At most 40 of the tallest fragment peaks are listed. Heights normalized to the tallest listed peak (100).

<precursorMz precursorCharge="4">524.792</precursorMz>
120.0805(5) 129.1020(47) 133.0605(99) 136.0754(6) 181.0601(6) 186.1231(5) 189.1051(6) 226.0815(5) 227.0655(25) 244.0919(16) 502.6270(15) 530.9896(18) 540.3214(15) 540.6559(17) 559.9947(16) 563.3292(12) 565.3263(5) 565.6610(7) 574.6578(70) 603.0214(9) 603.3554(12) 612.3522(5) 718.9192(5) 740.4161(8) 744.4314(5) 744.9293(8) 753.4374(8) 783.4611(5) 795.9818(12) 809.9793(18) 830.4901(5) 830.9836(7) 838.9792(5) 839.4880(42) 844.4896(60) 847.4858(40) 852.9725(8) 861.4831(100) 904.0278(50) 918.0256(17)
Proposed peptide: GGKKLRVFVYRNSLCIEN (prob. 0.90)
Modifications: none
Formula: C93H154N28O25S
Monoisotopic mass: 2095.1361 Da
Explained intensity: 51%
From protein: Transforming growth factor-beta-induced protein ig-h3 (TGFBI, Q15582)
Observed mass: 2095.139 Da
Order taken from the database: G1-K4, L5-S13
Fragment matches: F immonium (120.08) | y1 (133.06) | Y immonium (136.08) | b4^2 (186.12) | y2-18 (244.09) | b13^3 (502.63) | b14^3 (540.32) | b14^3 isotope (540.66) | b15^3 (574.66) | b16^3 (612.35) | b13-18^2 (744.43) | b13-17^2 (744.93) | b13^2 (753.44) | b14^2 (809.98) | b15-17^2 (852.97) | b15^2 (861.48) | b16^2 (918.03)

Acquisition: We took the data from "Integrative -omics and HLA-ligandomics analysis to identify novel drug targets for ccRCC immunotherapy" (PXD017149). The sample comes from Homo sapiens. Conditions of this sample: material: tumor tissue; clinical group: clear cell renal cell carcinoma; extract: HLA class II peptides (Tü39 and L243 immunoprecipitation). Measurement was carried out with no protease digestion. Instrument: LTQ Orbitrap; fragmentation: HCD.